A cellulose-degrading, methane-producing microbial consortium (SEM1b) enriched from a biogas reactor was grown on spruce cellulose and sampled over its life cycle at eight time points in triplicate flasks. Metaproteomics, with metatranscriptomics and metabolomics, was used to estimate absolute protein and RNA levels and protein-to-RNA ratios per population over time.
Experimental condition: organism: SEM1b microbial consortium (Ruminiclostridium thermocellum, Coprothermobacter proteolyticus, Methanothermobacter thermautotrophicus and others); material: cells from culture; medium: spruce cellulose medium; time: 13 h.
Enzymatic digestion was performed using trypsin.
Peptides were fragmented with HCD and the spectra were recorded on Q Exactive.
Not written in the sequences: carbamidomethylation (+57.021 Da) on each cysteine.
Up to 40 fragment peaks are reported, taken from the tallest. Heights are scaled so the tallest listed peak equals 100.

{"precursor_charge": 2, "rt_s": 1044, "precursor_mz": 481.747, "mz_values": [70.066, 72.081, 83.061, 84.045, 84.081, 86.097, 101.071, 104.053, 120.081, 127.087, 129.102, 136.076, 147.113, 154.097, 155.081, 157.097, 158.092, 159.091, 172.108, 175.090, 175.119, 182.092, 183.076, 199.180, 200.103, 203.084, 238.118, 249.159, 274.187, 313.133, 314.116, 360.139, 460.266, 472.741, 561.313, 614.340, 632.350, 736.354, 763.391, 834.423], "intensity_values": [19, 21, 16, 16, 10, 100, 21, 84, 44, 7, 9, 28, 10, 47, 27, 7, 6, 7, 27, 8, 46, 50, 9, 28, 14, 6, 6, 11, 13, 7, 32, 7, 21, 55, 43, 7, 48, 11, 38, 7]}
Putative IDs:
1. QAMATWVR: 99%
PTMs: none | Theoretical neutral mass: 961.4804 Da | Bonds covered: 7 of 7 | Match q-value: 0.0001 | From protein: Uroporphyrinogen decarboxylase (URO-D) domain-containing protein (TEPIRE1_0326, U4QKJ7) | Measured neutral mass: 961.479 Da | Stretches of unproven order: none
Assigned peaks: Imm-M (104.053), p-18^2+ (472.741), b_2-18 (182.092), y_5 (632.350), y_1 (175.119), y_4 (561.313), y_6 (763.391), b_3-17 (314.116), a_2 (172.108), a_1 (101.071), y_3 (460.266), Imm-V (72.081), Imm-Q-17 (84.045), b_2 (200.103), y_2 (274.187), b_2-17 (183.076), AM-28 internal (175.090), Imm-W (159.091), b_3-18 (313.133), y_7 (834.423), y_5-18 (614.340), y_1-17 (158.092), AM internal (203.084)